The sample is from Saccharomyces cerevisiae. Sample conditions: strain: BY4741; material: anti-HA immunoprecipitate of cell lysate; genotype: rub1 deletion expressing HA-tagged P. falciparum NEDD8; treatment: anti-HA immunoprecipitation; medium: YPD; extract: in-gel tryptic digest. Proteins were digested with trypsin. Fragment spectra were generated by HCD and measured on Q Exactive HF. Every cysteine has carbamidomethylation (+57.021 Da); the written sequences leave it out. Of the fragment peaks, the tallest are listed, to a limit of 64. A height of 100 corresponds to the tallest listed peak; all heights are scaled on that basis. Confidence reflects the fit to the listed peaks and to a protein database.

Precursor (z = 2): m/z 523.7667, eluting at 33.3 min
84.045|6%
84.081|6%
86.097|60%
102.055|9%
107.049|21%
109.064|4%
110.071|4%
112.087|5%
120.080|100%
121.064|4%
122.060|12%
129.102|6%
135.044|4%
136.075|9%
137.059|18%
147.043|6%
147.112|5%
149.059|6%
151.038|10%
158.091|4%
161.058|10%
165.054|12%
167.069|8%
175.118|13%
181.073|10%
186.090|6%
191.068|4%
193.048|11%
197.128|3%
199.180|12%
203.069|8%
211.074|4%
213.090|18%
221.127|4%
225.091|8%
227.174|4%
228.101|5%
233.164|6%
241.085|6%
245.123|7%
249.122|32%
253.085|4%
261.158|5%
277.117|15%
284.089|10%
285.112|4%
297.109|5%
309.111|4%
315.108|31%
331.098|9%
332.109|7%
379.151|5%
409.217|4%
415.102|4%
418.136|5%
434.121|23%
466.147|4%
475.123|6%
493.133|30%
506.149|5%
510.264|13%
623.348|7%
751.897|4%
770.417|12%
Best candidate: FEFLTFSR
Estimated confidence: firm, 99%
Also possible: nothing close
Monoisotopic mass: 1045.5233 Da
Precursor mass error: -4.2 ppm
Matched intensity: 41%
Protein match: E3 ubiquitin-protein ligase TOM1 (TOM1, Q03280)
Protein's organism: Saccharomyces cerevisiae
Ions assigned:
84.045|6% [immonium E-18]
84.081|6% [unknown]
86.097|60% [immonium L/I]
102.055|9% [immonium E]
107.049|21% [unknown]
109.064|4% [unknown]
110.071|4% [unknown]
112.087|5% [immonium R-17]
120.080|100% [immonium F]
121.064|4% [unknown]
122.060|12% [unknown]
129.102|6% [unknown]
135.044|4% [unknown]
136.075|9% [unknown]
137.059|18% [unknown]
147.043|6% [unknown]
147.112|5% [unknown]
149.059|6% [unknown]
151.038|10% [unknown]
158.091|4% [y1-17]
161.058|10% [unknown]
165.054|12% [unknown]
167.069|8% [unknown]
175.118|13% [y1]
181.073|10% [unknown]
186.090|6% [unknown]
191.068|4% [unknown]
193.048|11% [unknown]
197.128|3% [unknown]
199.180|12% [unknown]
203.069|8% [unknown]
211.074|4% [unknown]
213.090|18% [unknown]
221.127|4% [unknown]
225.091|8% [unknown]
227.174|4% [unknown]
228.101|5% [unknown]
233.164|6% [unknown]
241.085|6% [unknown]
245.123|7% [y2-17]
249.122|32% [a2]
253.085|4% [unknown]
261.158|5% [unknown]
277.117|15% [b2]
284.089|10% [unknown]
285.112|4% [unknown]
297.109|5% [unknown]
309.111|4% [unknown]
315.108|31% [unknown]
331.098|9% [unknown]
332.109|7% [unknown]
379.151|5% [unknown]
409.217|4% [y3]
415.102|4% [unknown]
418.136|5% [unknown]
434.121|23% [unknown]
466.147|4% [unknown]
475.123|6% [unknown]
493.133|30% [unknown]
506.149|5% [unknown]
510.264|13% [y4]
623.348|7% [y5]
751.897|4% [unknown]
770.417|12% [y6]